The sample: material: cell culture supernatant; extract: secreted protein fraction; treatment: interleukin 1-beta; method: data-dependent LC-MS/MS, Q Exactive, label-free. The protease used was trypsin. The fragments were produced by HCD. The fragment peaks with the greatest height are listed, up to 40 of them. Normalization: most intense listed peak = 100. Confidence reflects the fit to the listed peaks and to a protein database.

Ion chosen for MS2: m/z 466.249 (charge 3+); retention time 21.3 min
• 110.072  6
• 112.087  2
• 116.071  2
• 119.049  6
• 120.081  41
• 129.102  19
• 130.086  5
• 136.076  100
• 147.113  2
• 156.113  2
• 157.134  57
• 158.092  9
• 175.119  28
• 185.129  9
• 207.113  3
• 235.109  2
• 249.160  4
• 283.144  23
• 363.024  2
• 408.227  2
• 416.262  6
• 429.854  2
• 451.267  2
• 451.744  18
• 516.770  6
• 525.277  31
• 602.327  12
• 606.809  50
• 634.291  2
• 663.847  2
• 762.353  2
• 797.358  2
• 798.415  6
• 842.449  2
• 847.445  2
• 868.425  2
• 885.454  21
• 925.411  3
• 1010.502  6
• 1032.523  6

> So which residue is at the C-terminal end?
Arginine (R).

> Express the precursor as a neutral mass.
It comes to 1395.725 Da, via (m/z − 1.00728) × 3.

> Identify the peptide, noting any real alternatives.
  ALYFSGRGEQLR, almost certain

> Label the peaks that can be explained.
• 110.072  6 ?
• 112.087  2 Imm-R-NH3
• 116.071  2 ?
• 119.049  6 ?
• 120.081  41 Imm-F
• 129.102  19 ?
• 130.086  5 ?
• 136.076  100 Imm-Y
• 147.113  2 ?
• 156.113  2 ?
• 157.134  57 a2
• 158.092  9 y1-NH3
• 175.119  28 y1
• 185.129  9 b2
• 207.113  3 int(FS-CO)
• 235.109  2 int(FS)
• 249.160  4 ?
• 283.144  23 ?
• 363.024  2 ?
• 408.227  2 y7++
• 416.262  6 y3
• 429.854  2 ?
• 451.267  2 ?
• 451.744  18 y8++
• 516.770  6 y9-NH3++
• 525.277  31 y9++
• 602.327  12 y5
• 606.809  50 y10++
• 634.291  2 ?
• 663.847  2 ?
• 762.353  2 ?
• 797.358  2 ?
• 798.415  6 y7-NH3
• 842.449  2 ?
• 847.445  2 ?
• 868.425  2 ?
• 885.454  21 y8-NH3
• 925.411  3 ?
• 1010.502  6 ?
• 1032.523  6 y9-NH3

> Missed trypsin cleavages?
After R7; 1 in total.

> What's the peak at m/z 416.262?
m/z 416.262 is assigned as y3, that is, the last 3 residues (QLR), charge 1+.